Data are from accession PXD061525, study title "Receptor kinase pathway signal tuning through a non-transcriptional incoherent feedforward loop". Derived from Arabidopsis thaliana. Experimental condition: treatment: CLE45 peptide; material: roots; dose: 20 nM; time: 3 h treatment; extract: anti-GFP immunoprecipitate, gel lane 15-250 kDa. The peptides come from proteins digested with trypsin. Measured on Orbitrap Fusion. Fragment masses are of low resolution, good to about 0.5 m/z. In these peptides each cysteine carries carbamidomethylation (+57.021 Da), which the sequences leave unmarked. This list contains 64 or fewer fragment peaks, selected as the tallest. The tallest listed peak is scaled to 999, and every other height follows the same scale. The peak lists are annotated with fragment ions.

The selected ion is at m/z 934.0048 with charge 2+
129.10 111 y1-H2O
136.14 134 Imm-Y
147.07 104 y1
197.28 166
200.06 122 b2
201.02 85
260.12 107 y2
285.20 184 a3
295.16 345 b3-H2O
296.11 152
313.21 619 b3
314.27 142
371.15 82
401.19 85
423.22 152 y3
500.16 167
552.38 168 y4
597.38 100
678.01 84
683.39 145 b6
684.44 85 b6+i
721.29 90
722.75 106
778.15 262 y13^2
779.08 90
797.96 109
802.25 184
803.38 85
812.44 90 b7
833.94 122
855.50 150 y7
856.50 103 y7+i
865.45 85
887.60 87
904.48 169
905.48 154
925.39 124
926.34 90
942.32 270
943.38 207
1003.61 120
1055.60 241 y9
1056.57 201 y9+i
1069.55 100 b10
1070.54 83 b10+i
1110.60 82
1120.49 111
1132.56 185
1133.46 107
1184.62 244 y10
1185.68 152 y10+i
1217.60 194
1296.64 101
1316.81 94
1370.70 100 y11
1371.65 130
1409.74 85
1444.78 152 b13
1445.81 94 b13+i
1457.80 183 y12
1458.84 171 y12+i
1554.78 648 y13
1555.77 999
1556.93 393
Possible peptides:
1. KAIPSWELSGFVEYIK, 99%
Mods: none
Elemental formula: C90H135N19O24
Theoretical neutral mass: 1865.9927 Da
Matched intensity: 48%
Cleavages seen: 12 of 15
Neutral mass: 1865.995 Da